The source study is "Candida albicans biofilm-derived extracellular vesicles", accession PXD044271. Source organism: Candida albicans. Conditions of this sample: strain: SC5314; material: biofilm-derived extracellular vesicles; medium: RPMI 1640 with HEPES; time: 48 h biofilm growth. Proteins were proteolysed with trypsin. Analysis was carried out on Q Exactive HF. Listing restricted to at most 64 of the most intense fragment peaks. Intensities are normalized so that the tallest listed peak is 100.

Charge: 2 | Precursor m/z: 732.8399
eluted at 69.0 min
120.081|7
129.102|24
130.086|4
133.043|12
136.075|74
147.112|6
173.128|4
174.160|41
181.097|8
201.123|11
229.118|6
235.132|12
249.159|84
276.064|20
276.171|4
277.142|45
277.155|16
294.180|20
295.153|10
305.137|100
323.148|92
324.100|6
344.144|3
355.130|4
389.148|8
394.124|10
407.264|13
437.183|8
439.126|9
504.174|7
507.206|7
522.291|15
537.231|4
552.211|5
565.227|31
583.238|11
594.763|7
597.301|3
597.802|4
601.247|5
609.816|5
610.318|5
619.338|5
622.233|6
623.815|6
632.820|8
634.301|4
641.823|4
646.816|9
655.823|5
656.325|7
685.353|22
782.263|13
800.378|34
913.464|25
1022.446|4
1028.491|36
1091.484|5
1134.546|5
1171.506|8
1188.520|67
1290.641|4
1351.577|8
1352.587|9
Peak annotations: 120.081: F immonium; 129.102: y1-H2O; 130.086: y1-NH3; 133.043: C(cam) immonium; 136.075: Y immonium; 147.112: y1; 201.123: internal DI-CO; 229.118: internal DI; 249.159: a2; 276.064: internal C(cam)D; 276.171: y2-H2O; 277.155: b2; 294.180: y2; 324.100: internal YC(cam); 344.144: internal DID; 389.148: internal C(cam)DI; 394.124: internal DYD; 407.264: y3; 437.183: b3; 439.126: internal YC(cam)D; 504.174: internal C(cam)DID; 507.206: internal DIDY; 522.291: y4; 552.211: b4; 594.763: y9^2; 685.353: y5; 800.378: y6; 913.464: y7; 1028.491: y8; 1188.520: y9; 1351.577: y10; 1352.587: y10 iso1
First choice: LYC(cam)DIDYDIFK (confidence 0.99)
Theoretical neutral mass: 1463.6643 Da; Mass error: +0.7 ppm; Share of listed intensity explained: 55%; Bond coverage: 10 of 10; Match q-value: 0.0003; Source protein: Glycolipid 2-alpha-mannosyltransferase 1 (MNT1, Q00310); Protein positions: 241-251; Protein's organism: Candida albicans; Order taken from the database: none